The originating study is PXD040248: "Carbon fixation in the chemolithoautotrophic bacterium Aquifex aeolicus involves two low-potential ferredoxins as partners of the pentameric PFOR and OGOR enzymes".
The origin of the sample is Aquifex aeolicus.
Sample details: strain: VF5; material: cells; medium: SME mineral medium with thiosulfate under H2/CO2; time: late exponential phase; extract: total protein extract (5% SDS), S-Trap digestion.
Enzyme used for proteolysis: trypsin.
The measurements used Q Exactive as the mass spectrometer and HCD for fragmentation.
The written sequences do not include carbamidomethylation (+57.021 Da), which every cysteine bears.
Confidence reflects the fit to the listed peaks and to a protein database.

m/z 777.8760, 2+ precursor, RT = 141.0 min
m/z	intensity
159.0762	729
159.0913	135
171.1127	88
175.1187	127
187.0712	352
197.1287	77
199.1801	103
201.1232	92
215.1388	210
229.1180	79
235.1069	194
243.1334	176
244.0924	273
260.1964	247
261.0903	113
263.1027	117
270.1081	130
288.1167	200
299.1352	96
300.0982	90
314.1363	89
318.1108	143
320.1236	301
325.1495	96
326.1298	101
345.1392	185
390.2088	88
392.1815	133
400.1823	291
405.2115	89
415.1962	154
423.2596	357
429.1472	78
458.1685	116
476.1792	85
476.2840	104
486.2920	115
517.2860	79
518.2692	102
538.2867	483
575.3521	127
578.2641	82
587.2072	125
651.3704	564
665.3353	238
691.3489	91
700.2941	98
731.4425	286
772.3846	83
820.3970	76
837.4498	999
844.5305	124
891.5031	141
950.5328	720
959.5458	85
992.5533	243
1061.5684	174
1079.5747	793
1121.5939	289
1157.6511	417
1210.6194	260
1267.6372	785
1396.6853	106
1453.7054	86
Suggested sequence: TGEGMELWLDYLK 99%
Bonds covered: 11 of 12; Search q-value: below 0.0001; Observed mass: 1553.737 Da; Stretches of unproven order: L12-K13
Annotated peaks: b2 (159.08), immonium W (159.09), internal GE (187.07), internal LD-28 (201.12), internal EL-28 (215.14), internal LD (229.12), internal EL (243.13), internal GEG (244.09), y2 (260.20), internal ME (261.09), b3-18 (270.11), b3 (288.12), internal EGM-18 (300.10), internal EGM (318.11), b4 (345.14), internal LDY (392.18), internal WLD (415.20), y3 (423.26), b5-18 (458.17), b5 (476.18), y4 (538.29), internal WLDY (578.26), b6-18 (587.21), y5 (651.37), b7-18 (700.29), y6 (837.45), y7 (950.53), y8-18 (1061.57), y8 (1079.57), y9 (1210.62), y10 (1267.64), y11 (1396.69), y12 (1453.71)